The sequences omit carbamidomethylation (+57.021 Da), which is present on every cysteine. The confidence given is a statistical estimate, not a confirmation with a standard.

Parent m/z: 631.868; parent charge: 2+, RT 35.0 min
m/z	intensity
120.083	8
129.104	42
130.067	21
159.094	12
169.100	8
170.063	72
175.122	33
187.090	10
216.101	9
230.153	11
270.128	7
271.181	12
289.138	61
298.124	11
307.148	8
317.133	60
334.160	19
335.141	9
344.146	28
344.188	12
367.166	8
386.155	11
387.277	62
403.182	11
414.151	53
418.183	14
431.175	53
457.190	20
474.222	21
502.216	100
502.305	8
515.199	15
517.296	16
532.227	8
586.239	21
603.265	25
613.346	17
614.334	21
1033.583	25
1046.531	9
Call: TKPAYAAISVGGK (prob. 60%)
Ions assigned:
- y11, 1033.58
- y11^2+, 517.30
- b2, 230.15
- b6-H2O, 614.33

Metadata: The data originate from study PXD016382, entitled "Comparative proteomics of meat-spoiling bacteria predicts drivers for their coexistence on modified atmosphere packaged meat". The sample: material: bacterial cells; medium: meat simulation medium; time: exponential growth phase. Proteins were digested with trypsin. Instrument: Q Exactive HF-X (fragmentation by HCD).